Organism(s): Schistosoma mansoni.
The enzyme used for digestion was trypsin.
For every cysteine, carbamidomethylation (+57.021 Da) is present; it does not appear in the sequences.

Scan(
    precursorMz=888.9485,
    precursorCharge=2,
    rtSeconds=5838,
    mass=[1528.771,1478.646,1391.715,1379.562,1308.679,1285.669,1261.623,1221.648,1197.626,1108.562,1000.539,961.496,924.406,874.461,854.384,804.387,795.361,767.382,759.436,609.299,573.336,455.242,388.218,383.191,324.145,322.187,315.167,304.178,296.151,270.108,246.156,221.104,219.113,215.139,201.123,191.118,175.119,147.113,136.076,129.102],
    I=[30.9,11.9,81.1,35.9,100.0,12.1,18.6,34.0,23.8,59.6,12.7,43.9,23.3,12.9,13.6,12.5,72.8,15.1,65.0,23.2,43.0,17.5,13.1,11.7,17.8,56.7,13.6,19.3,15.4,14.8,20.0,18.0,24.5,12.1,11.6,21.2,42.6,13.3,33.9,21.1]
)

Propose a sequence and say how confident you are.
ALHM[+15.9949]SLFSDSVPTSIR, probability 99%

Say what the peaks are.
| m/z | ion |
|---|---|
| 175.119 | y1 |
| 201.123 | internal SL |
| 304.178 | b3-18 |
| 322.187 | b3 |
| 573.336 | y5 |
| 759.436 | y7 |
| 874.461 | y8 |
| 961.496 | y9 |
| 1108.562 | y10 |
| 1221.648 | y11 |
| 1308.679 | y12 |
| 1391.715 | y13-64 |
| 1528.771 | y14-64 |

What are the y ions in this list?
y1, y5, y7, y8, y9, y10, y11 and y12.

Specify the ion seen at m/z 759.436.
m/z 759.436 is due to y7, that is, the last 7 residues (SVPTSIR), charge 1+.

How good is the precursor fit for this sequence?
Computed m/z 888.9511, giving -2.9 ppm error.

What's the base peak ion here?
The peak at m/z 1308.679 is assigned to y12, which represents the last 12 residues (SLFSDSVPTSIR), charge 1+.